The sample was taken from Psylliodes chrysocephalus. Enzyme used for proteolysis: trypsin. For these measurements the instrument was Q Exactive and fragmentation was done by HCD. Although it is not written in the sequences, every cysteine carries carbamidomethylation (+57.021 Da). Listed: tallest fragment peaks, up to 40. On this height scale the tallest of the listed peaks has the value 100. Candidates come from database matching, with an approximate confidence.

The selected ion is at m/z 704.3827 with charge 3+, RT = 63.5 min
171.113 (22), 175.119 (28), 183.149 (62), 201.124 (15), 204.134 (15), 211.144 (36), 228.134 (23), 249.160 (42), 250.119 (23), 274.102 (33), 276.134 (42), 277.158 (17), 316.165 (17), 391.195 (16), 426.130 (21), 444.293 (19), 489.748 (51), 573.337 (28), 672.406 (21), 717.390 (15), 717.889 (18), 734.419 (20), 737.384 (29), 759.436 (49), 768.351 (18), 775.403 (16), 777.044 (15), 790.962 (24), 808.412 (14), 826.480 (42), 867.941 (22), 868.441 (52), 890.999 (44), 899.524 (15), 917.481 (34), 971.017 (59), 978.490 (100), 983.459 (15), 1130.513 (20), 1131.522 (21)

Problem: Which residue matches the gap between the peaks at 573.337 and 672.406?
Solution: Subtraction gives 99.069, which matches the residue mass of valine (V) (99.068).

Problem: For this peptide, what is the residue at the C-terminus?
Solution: Arginine, R.

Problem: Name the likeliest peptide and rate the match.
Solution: GICEAIRPLDNLSVEGLVR, 0.99

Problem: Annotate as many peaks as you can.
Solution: b_2 171.113 | y_1 175.119 | y_4 444.293 | y_5 573.337 | y_6 672.406 | y_13++ 734.419 | y_7 759.436 | y_14++ 790.962 | y_15++ 826.480 | y_16++ 890.999 | y_17++ 971.017

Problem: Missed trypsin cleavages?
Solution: Zero missed sites.